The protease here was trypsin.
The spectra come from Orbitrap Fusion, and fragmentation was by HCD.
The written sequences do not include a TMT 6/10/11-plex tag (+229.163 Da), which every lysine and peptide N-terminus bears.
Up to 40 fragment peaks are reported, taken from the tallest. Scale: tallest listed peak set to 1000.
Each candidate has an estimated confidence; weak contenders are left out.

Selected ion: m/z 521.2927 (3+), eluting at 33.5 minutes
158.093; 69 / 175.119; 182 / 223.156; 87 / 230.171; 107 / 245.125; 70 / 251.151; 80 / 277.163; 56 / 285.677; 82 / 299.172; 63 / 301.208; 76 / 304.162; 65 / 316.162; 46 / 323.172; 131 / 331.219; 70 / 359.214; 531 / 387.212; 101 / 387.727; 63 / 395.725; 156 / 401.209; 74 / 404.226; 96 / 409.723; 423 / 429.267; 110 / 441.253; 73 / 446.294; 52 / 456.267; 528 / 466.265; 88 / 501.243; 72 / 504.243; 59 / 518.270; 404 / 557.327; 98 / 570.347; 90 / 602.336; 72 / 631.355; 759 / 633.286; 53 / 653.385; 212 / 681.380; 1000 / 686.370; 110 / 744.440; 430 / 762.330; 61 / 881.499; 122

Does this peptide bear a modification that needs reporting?
The answer is no.

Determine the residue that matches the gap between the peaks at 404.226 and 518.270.
Taking the difference yields 114.044, in agreement with asparagine (N), residue mass 114.043.

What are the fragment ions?
175.119 → y1 +R
404.226 → y4 +AAS
518.270 → y5 +N
631.355 → y6 +I
744.440 → y7 +L
881.499 → y8 +H
441.253 → y8²⁺
602.336 → y11²⁺ +PPQ
359.214 → b1 +E
456.267 → b2 +P
681.380 → b4 +PQ
409.723 → b5²⁺ +H
466.265 → b6²⁺ +L
158.093 → y1-NH3
245.125 → y2-NH3
316.162 → y3-NH3
501.243 → y5-NH3
401.209 → b5-NH3²⁺
331.219 → a1
653.385 → a4
223.156 → internal HL-CO
251.151 → internal HL
299.172 → internal INA
323.172 → internal PPQ
230.171 → intact tag

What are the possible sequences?
EPPQHLINAASR (99%)
Further peaks fit a co-eluting peptide: AQQELEEAEER/3 at m/z 520.93, with y2 304.162, b2 429.267, y4 504.243, b3 557.327, y5 633.286, b4 686.370, y6 762.330